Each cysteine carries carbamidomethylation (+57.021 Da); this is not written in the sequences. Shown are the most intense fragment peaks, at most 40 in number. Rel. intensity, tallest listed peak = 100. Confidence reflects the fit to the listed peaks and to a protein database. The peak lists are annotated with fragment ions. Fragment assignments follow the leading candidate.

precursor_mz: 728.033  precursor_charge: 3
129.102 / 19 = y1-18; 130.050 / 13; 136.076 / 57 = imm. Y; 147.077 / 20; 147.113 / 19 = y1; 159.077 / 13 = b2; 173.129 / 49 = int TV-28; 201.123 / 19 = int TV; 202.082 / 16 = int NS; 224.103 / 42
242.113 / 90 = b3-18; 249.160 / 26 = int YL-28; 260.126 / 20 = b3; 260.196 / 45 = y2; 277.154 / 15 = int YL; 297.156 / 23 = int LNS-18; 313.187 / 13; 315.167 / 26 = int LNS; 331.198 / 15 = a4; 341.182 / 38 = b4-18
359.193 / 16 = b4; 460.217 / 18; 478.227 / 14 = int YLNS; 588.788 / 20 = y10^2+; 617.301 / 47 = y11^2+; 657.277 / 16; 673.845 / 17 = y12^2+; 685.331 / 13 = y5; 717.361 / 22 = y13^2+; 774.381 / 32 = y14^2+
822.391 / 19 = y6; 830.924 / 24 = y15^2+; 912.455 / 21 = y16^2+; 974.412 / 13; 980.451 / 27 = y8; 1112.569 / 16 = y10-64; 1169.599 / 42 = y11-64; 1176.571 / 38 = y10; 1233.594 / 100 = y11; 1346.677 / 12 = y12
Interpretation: ASTVYLNSIGPVSAHM(ox)YDLK (almost certain, 99%)
PTMs: oxidation on M16
Formula: C97H152N24O31S
Bonds covered: 14 of 19
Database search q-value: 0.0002
Protein: DNA, SC102 (AO090102000092, Q2UB64)
Residues: 186-205
Protein's organism: Aspergillus oryzae

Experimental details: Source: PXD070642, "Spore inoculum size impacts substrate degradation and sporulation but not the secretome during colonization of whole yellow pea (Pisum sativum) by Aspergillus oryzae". Species listed for the study: Lathyrus oleraceus and Aspergillus oryzae RIB40. Recorded for this sample: material: aqueous extract of colonized pea; time: 7 days; medium: whole yellow pea (solid-state fermentation). Protein digestion was performed with trypsin. Acquired on Orbitrap Exploris 480.